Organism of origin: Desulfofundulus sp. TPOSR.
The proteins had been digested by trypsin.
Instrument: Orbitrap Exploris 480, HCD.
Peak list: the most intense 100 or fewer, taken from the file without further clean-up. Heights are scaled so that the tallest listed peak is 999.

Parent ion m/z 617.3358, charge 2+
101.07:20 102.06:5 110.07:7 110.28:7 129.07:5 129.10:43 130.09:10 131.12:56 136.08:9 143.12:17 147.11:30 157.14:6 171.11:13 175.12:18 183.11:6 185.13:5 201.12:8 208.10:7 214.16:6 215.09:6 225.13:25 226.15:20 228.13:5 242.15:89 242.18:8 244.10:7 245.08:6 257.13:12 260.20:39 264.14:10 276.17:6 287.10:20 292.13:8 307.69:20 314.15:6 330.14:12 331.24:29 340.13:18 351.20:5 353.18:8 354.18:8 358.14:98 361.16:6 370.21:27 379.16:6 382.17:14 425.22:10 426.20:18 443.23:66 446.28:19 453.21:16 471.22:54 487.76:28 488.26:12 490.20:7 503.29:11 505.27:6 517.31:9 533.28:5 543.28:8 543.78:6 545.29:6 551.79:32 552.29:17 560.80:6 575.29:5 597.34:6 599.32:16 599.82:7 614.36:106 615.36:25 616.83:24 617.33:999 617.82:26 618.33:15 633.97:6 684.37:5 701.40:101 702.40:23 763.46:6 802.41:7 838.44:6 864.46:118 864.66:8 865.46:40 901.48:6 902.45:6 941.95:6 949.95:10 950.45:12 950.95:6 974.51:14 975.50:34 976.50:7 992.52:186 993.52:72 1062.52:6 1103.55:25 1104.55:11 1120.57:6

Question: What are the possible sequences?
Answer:
1. LQQYSPAGLTR: 99%

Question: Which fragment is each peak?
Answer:
992.52 y9
864.46 y8
614.36 y6
701.40 y7
242.15 b2
993.52 y9 isotope
865.46 y8 isotope
975.50 y9-NH3
551.79 y10-H2O^2
487.76 y9-H2O^2
370.21 b3
1103.55 y10-NH3
225.13 b2-NH3
615.36 y6 isotope
702.40 y7 isotope
101.07 imm(Q)
307.69 y6^2
446.28 y4
175.12 y1
143.12 GL-CO internal
552.29 y10-H2O^2 isotope
974.51 y9-H2O
171.11 GL internal
257.13 QQ internal
488.26 y9-H2O^2 isotope
1104.55 y10-NH3 isotope
264.14 QY-CO internal
136.08 imm(Y)
517.31 y5
353.18 b3-NH3
292.13 QY internal
976.50 y9-NH3 isotope
597.34 y6-NH3
1120.57 y10
560.80 y10^2
214.16 a2
379.16 QYS internal
276.17 y2
533.28 b4
351.20 y7^2
684.37 y7-NH3
129.07 AG internal

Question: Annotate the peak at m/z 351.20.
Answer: The signal at m/z 351.20 corresponds to y7^2, namely the last 7 residues (SPAGLTR), charge 2+.

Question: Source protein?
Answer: Putative protease (SAMN02745219_01370, A0A1M6F5E0, Desulfofundulus thermosubterraneus), residues 833 to 843.